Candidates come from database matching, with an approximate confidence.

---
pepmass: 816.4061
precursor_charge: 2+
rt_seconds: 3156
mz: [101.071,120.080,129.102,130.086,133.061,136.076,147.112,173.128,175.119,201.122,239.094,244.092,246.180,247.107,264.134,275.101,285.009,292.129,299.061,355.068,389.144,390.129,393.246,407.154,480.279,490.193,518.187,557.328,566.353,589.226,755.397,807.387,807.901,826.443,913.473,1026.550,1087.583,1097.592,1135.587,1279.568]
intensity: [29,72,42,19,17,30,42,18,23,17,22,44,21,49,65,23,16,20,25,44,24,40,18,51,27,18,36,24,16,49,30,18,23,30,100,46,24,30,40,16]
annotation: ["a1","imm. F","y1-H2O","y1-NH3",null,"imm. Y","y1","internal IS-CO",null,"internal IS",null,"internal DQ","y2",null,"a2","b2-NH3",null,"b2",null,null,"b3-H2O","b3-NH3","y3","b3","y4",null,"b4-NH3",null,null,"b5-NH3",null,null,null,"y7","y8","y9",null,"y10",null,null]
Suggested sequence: QYDQAISAFQSFVK
P(correct): 99%
Alternatives: n/a
Modified residues: none; Molecular formula: C75H110N18O23; Calculated mass: 1630.7991 Da; Error: -0.9 ppm; Share of listed intensity explained: 69%; Observed mass: 1630.798 Da

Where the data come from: Peptides were generated by digestion with trypsin. Instrument for these spectra: Q Exactive HF.